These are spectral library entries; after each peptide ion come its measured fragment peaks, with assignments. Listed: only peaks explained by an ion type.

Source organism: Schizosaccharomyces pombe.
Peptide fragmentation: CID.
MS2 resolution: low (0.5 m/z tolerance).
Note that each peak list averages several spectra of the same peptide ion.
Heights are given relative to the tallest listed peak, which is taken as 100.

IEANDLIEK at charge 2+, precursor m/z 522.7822
215.10	12	a2
243.10	18	b2
276.20	3	y2
314.20	2	b3
389.30	2	y3
502.30	4	y4
513.70	25	p-H2O++
543.30	2	b5
617.30	3	y5
639.40	2	b6-NH3
731.30	9	y6
802.30	100	y7
931.50	10	y8
Match confidence: almost certain, 99%